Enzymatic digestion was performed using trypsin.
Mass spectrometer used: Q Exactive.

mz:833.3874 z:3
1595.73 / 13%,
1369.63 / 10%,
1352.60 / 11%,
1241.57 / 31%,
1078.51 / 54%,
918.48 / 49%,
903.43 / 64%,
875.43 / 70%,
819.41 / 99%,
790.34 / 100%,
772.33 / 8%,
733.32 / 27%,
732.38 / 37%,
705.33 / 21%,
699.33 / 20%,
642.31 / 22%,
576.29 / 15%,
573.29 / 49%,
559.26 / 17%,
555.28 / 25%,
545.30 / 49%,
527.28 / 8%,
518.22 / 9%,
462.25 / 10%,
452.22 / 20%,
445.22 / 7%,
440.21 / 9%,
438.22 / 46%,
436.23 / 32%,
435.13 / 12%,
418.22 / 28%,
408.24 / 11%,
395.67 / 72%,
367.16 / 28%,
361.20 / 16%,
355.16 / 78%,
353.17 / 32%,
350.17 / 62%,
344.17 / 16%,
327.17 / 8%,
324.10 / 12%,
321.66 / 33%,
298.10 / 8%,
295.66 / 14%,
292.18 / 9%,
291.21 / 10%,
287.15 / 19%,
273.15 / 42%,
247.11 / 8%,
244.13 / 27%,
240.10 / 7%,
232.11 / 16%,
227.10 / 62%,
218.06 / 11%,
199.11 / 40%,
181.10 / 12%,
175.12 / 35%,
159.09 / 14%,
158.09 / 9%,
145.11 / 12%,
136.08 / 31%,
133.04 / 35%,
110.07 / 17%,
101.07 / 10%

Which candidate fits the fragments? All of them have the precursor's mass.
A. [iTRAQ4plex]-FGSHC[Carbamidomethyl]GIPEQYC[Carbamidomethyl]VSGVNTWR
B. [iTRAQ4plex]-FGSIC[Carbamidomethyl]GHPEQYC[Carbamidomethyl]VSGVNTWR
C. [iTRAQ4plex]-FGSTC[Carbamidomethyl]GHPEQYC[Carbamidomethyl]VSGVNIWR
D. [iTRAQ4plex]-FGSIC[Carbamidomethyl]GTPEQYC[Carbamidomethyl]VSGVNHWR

A ([iTRAQ4plex]-FGSHC[Carbamidomethyl]GIPEQYC[Carbamidomethyl]VSGVNTWR). The b and y ion matches total 21 for A, 15 for B, 4 for C and 4 for D.

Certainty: confident
Fragment assignments: 790.34 b6, 819.41 y7, 355.16 internal-PEQ, 395.67 b6 2+, 875.43 a7, 903.43 b7, 227.10 internal-PE, 1078.51 y9, 545.30 a4, 918.48 y8, 573.29 b4, 199.11 internal-PE-CO, 732.38 y6, 133.04 imm(C(cam)), 175.12 y1, 436.23 b3, 1241.57 y10, 136.08 imm(Y), 367.16 b5 2+, 418.22 b3-H2O, 733.32 b5, 244.13 internal-VSG, 555.28 b4-H2O, 705.33 a5, 452.22 b7 2+, 287.15 b4 2+, 110.07 imm(H), 559.26 y4-NH3, 344.17 y2-NH3, 361.20 y2, 576.29 y4, 159.09 imm(W), 1595.73 y13, 145.11 intact tag, 324.10 internal-YC[Carbamidomethyl], 408.24 a3, 1352.60 y11-NH3, 218.06 internal-C[Carbamidomethyl]G, 1369.63 y11, 101.07 imm(Q), 462.25 y3, 518.22 internal-PEQY, 292.18 b1, 158.09 y1-NH3, 772.33 b6-H2O, 298.10 internal-HC[Carbamidomethyl], 445.22 y3-NH3